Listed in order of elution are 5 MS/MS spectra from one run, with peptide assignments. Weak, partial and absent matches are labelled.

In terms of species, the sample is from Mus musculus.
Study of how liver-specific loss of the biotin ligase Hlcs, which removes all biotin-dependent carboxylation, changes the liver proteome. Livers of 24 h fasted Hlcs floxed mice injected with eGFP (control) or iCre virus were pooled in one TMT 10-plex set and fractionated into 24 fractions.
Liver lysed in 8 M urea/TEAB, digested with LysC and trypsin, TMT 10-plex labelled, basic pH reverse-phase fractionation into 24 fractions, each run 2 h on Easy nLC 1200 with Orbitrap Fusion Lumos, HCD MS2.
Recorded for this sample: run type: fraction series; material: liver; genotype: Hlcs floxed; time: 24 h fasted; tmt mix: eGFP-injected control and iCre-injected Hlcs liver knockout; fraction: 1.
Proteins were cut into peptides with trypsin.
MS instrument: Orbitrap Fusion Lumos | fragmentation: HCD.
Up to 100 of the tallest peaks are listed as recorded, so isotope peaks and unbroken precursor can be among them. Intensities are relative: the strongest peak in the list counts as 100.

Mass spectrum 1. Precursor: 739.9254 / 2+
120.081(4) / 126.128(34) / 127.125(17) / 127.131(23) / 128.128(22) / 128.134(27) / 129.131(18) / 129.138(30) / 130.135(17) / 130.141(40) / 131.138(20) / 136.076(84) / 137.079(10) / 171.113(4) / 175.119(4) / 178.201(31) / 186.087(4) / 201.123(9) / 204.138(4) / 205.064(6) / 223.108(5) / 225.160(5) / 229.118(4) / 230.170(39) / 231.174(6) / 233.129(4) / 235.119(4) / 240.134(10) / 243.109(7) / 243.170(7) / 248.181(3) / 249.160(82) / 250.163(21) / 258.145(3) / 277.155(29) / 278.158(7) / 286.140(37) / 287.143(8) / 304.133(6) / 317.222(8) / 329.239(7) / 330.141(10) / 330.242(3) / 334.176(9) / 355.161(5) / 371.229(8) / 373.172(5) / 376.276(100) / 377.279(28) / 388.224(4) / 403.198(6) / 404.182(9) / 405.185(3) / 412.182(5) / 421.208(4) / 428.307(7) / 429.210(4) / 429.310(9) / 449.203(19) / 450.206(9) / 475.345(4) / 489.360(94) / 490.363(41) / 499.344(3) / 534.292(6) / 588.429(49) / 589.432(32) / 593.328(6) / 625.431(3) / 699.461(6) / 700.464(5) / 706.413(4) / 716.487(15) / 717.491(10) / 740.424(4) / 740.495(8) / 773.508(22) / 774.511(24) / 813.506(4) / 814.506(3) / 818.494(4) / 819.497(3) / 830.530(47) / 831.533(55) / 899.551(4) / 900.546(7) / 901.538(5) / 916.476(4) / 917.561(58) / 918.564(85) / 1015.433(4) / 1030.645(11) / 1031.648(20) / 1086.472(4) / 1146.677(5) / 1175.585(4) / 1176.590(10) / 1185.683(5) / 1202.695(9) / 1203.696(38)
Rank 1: YLGDLSGGQVLK(+229.16) 0.99
Mods: a TMT 6/10/11-plex tag on K12 | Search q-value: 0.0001
Labelled peaks: reporter ion = 126.128 | reporter ion = 127.125 | reporter ion = 127.131 | reporter ion = 128.128 | reporter ion = 128.134 | reporter ion = 129.131 | reporter ion = 129.138 | reporter ion = 130.135 | reporter ion = 130.141 | reporter ion = 131.138 | immonium Y = 136.076 | immonium Y 13C = 137.079 | internal LG = 171.113 | internal GQ = 186.087 | internal LS = 201.123 | internal DL = 229.118 | cleaved tag = 230.170 | cleaved tag 13C = 231.174 | internal LSG-H2O = 240.134 | internal GGQ = 243.109 | a(2)+ = 249.160 | a(2)+ 13C = 250.163 | internal LSG = 258.145 | b(2)+ = 277.155 | b(2)+ 13C = 278.158 | internal LGD = 286.140 | internal LGD 13C = 287.143 | internal SGGQ = 330.141 | b(3)+ = 334.176 | internal GDLS = 373.172 | y(1)+ = 376.276 | y(1)+ 13C = 377.279 | a(4)+ = 421.208 | b(4)+ = 449.203 | b(4)+ 13C = 450.206 | y(2)+ = 489.360 | y(2)+ 13C = 490.363 | y(3)+ = 588.429 | y(3)+ 13C = 589.432 | y(4)-NH3+ = 699.461 | y(4)-NH3+ 13C = 700.464 | y(4)+ = 716.487 | y(4)+ 13C = 717.491 | y(5)+ = 773.508 | y(6)-NH3+ = 813.506 | y(6)-NH3+ 13C = 814.506 | y(6)+ = 830.530 | y(7)-H2O+ = 899.551 | y(7)+ = 917.561 | y(8)+ = 1030.645 | y(10)+ = 1202.695

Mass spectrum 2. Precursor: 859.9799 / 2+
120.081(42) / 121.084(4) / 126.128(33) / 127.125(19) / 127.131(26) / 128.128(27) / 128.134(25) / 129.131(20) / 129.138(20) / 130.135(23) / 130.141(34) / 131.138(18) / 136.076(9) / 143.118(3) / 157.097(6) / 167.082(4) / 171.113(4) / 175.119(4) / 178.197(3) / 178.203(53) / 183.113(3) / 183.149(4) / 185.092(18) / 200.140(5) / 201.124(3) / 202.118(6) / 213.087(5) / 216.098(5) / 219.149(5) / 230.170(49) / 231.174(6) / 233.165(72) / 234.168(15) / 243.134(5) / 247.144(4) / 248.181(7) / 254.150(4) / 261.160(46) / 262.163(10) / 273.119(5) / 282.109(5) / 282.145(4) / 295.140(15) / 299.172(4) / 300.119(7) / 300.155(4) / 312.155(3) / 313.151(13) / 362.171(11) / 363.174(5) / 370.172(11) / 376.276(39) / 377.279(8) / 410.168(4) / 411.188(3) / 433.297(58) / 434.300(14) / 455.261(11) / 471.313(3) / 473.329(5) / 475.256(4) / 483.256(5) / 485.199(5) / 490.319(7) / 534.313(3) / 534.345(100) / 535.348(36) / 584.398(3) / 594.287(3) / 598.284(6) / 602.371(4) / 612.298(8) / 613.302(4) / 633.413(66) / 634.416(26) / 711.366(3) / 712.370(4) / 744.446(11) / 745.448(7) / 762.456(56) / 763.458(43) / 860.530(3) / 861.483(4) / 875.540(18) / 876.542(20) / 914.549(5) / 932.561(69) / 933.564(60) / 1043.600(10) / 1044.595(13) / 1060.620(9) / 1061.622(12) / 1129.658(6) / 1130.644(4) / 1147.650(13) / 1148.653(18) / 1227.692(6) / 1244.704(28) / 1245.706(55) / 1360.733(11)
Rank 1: LFVDPSQGLEVTGK(+229.16) 0.99
Mods: a TMT 6/10/11-plex tag on K14 | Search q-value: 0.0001
Labelled peaks: immonium F = 120.081 | immonium F 13C = 121.084 | reporter ion = 126.128 | reporter ion = 127.125 | reporter ion = 127.131 | reporter ion = 128.128 | reporter ion = 128.134 | reporter ion = 129.131 | reporter ion = 129.138 | reporter ion = 130.135 | reporter ion = 130.141 | reporter ion = 131.138 | internal GL-CO = 143.118 | internal PS-CO = 157.097 | internal PS-H2O = 167.082 | internal GL = 171.113 | internal VT-H2O = 183.113 | internal PS = 185.092 | internal VT = 201.124 | internal DP = 213.087 | internal SQ = 216.098 | internal FV-CO = 219.149 | cleaved tag = 230.170 | cleaved tag 13C = 231.174 | a(2)+ = 233.165 | a(2)+ 13C = 234.168 | internal LE = 243.134 | internal FV = 247.144 | b(2)+ = 261.160 | b(2)+ 13C = 262.163 | internal SQG = 273.119 | internal DPS-H2O = 282.109 | internal GLE-H2O = 282.145 | internal PSQ-H2O = 295.140 | internal QGL = 299.172 | internal DPS = 300.119 | internal GLE = 300.155 | internal VDP = 312.155 | internal PSQ = 313.151 | internal FVD = 362.171 | internal FVD 13C = 363.174 | internal PSQG = 370.172 | y(1)+ = 376.276 | y(1)+ 13C = 377.279 | y(2)+ = 433.297 | y(2)+ 13C = 434.300 | b(4)+ = 475.256 | internal PSQGL = 483.256 | y(3)+ = 534.345 | y(3)+ 13C = 535.348 | internal PSQGLE = 612.298 | internal PSQGLE 13C = 613.302 | y(4)+ = 633.413 | y(4)+ 13C = 634.416 | y(5)-H2O+ = 744.446 | y(5)-H2O+ 13C = 745.448 | y(5)+ = 762.456 | y(5)+ 13C = 763.458 | y(6)+ = 875.540 | y(6)+ 13C = 876.542 | y(7)-H2O+ = 914.549 | y(7)+ = 932.561 | y(7)+ 13C = 933.564 | y(8)-NH3+ = 1043.600 | y(8)+ = 1060.620 | y(8)+ 13C = 1061.622 | y(9)+ = 1147.650 | y(9)+ 13C = 1148.653 | y(10)+ = 1244.704

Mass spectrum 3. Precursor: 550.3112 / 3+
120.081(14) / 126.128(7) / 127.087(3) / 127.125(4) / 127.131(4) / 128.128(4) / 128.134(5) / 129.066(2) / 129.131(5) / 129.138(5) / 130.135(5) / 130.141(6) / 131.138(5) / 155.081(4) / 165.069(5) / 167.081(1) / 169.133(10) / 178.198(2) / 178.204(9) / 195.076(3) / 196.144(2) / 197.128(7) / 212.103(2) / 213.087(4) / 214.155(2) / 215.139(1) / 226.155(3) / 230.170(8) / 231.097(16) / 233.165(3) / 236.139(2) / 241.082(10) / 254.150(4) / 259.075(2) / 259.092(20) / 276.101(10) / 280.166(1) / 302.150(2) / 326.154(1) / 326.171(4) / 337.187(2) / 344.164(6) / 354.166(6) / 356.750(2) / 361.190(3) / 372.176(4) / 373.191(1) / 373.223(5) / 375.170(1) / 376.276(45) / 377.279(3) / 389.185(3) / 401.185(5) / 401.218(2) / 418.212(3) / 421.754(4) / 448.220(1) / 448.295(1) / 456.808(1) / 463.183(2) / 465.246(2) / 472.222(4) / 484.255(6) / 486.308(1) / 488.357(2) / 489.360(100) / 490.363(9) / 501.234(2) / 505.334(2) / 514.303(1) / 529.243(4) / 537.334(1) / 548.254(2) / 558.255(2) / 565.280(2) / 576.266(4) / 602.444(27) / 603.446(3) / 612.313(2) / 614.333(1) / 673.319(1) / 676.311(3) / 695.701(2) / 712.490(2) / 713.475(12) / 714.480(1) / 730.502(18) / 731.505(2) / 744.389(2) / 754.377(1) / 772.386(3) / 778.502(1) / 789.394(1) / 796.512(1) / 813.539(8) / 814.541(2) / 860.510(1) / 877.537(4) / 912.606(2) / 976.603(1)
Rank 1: EEIFGPVM(+15.99)QILK(+229.16) 0.99
Mods: oxidation on M8 and a TMT 6/10/11-plex tag on K12 | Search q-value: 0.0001
Labelled peaks: immonium F = 120.081 | reporter ion = 126.128 | internal GP-CO = 127.087 | reporter ion = 127.125 | reporter ion = 127.131 | reporter ion = 128.128 | reporter ion = 128.134 | reporter ion = 129.131 | reporter ion = 129.138 | reporter ion = 130.135 | reporter ion = 130.141 | reporter ion = 131.138 | internal GP = 155.081 | internal PV-CO = 169.133 | internal PV = 197.128 | cleaved tag = 230.170 | a(2)+ = 231.097 | b(2)-H2O+ = 241.082 | internal GPV = 254.150 | b(2)+ = 259.092 | internal M(+15.99)Q = 276.101 | internal FGP = 302.150 | internal PVM(+15.99) = 344.164 | b(3)-H2O+ = 354.166 | b(3)+ = 372.176 | internal VM(+15.99)Q = 375.170 | y(1)+ = 376.276 | y(1)+ 13C = 377.279 | internal M(+15.99)QI = 389.185 | internal GPVM(+15.99) = 401.185 | internal FGPV = 401.218 | internal PVM(+15.99)Q = 472.222 | y(2)+ = 489.360 | y(2)+ 13C = 490.363 | b(4)-H2O+ = 501.234 | y(7)-CH4SO++ = 505.334 | y(7)++ = 537.334 | b(5)-H2O+ = 558.255 | b(5)+ = 576.266 | y(3)+ = 602.444 | y(3)+ 13C = 603.446 | b(6)+ = 673.319 | y(4)-H2O+ = 712.490 | y(4)-NH3+ = 713.475 | y(4)-NH3+ 13C = 714.480 | y(4)+ = 730.502 | y(4)+ 13C = 731.505 | a(7)+ = 744.389 | b(7)-H2O+ = 754.377 | b(7)+ = 772.386 | y(5)-CH4SO+ = 813.539 | y(5)-CH4SO+ 13C = 814.541 | y(5)-NH3+ = 860.510 | y(5)+ = 877.537 | y(6)-CH4SO+ = 912.606 | y(6)+ = 976.603

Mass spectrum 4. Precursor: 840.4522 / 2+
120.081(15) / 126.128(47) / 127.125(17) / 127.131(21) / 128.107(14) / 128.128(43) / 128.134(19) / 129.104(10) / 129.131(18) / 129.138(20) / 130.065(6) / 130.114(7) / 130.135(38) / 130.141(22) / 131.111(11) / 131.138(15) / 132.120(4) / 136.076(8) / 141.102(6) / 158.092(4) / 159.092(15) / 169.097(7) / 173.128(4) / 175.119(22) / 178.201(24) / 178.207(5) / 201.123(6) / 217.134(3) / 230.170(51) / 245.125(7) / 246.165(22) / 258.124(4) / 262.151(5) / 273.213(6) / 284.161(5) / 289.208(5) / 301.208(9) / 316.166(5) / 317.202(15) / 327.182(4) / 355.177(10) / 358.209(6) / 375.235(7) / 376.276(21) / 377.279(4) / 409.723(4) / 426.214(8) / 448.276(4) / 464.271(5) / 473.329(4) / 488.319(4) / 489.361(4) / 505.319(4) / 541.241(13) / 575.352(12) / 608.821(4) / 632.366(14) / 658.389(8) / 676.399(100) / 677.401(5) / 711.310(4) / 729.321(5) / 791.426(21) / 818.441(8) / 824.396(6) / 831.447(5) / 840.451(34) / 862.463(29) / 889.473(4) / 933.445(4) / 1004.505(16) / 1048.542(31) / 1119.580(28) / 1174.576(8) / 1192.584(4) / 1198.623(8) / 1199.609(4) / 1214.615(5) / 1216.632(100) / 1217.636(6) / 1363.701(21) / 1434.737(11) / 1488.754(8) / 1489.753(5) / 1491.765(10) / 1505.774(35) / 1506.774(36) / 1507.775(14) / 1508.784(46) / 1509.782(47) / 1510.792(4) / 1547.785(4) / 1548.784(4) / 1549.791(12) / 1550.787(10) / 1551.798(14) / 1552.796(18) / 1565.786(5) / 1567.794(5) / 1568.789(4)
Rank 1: no reliable match

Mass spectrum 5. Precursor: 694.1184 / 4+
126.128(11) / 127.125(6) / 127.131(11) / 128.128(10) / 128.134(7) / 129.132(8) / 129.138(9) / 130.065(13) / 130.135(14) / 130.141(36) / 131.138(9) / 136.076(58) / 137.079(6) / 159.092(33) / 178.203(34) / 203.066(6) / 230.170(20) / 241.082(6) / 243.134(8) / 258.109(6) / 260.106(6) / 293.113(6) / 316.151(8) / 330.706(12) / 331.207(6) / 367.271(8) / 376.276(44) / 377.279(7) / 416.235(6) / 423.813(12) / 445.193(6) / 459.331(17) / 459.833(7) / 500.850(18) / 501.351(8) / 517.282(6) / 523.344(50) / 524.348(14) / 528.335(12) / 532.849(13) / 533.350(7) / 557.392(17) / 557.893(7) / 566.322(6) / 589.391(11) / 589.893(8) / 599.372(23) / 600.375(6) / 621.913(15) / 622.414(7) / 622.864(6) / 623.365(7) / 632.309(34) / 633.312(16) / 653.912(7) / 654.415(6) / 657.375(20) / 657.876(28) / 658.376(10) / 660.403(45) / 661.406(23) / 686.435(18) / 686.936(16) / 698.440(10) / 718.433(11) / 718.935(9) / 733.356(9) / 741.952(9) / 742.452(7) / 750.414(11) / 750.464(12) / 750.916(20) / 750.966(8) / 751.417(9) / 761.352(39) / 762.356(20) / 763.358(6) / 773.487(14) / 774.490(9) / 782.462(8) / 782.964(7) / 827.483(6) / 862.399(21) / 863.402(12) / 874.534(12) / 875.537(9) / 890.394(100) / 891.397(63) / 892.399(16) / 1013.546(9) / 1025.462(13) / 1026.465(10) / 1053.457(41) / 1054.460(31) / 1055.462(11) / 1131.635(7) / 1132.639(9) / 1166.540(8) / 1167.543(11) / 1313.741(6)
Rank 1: SDLEMQYETLQEELM(+15.99)ALK(+229.16)K(+229.16) 0.99
Mods: oxidation on M15, a TMT 6/10/11-plex tag on K18 and a TMT 6/10/11-plex tag on K19 | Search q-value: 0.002
Labelled peaks: reporter ion = 126.128 | reporter ion = 127.125 | reporter ion = 127.131 | reporter ion = 128.128 | reporter ion = 128.134 | reporter ion = 129.132 | reporter ion = 129.138 | reporter ion = 130.135 | reporter ion = 130.141 | reporter ion = 131.138 | immonium Y = 136.076 | immonium Y 13C = 137.079 | b(2)+ = 203.066 | cleaved tag = 230.170 | b(3)+ = 316.151 | y(2)++ = 367.271 | y(1)+ = 376.276 | y(1)+ 13C = 377.279 | y(3)++ = 423.813 | b(4)+ = 445.193 | y(4)++ = 459.331 | y(4)++ 13C = 459.833 | y(5)-CH4SO++ = 500.850 | y(5)-CH4SO++ 13C = 501.351 | y(5)++ = 532.849 | y(5)++ 13C = 533.350 | y(6)-CH4SO++ = 557.392 | y(6)-CH4SO++ 13C = 557.893 | y(6)++ = 589.391 | y(6)++ 13C = 589.893 | y(7)-CH4SO++ = 621.913 | y(7)-CH4SO++ 13C = 622.414 | y(7)++ = 653.912 | y(7)++ 13C = 654.415 | y(8)-CH4SO++ = 686.435 | y(8)-CH4SO++ 13C = 686.936 | y(8)++ = 718.433 | y(8)++ 13C = 718.935 | y(9)-CH4SO++ = 750.464 | y(9)-CH4SO++ 13C = 750.966 | y(9)++ = 782.462 | y(9)++ 13C = 782.964